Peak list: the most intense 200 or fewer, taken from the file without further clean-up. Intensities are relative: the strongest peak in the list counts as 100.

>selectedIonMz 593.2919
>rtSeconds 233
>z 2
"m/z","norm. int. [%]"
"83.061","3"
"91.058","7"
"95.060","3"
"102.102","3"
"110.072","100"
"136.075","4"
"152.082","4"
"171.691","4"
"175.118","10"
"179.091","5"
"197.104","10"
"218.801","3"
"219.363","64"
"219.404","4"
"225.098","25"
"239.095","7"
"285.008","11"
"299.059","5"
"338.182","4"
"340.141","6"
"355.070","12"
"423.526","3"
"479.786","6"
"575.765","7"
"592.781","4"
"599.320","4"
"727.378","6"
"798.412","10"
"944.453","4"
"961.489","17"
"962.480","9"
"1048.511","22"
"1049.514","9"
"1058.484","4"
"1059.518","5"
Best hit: HSYAQSSHIR
Estimated confidence: almost certain, 99%
Could also be: none in contention
Mods: none
Molecular formula: C50H76N18O16
Precursor mass error: +0.5 ppm
Explained intensity: 56%
Neutral mass: 1184.569 Da
Identified fragments:
- imm. H, 110.072
- imm. Y, 136.075
- y1, 175.118
- a2, 197.104
- b2, 225.098
- int. SHI, 338.182
- y5, 599.320
- y6, 727.378
- y7, 798.412
- y8-NH3, 944.453
- y8, 961.489
- y9, 1048.511
- y9 13C, 1049.514

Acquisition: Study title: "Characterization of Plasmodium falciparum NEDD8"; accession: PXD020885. Organism of origin: Saccharomyces cerevisiae. Conditions of this sample: strain: BY4741; material: anti-HA immunoprecipitate of cell lysate; genotype: rub1 deletion expressing HA-tagged P. falciparum NEDD8; treatment: anti-HA immunoprecipitation; medium: YPD; extract: in-gel tryptic digest. Proteolysis: trypsin. Tandem mass spectra were obtained on Q Exactive HF by means of HCD fragmentation.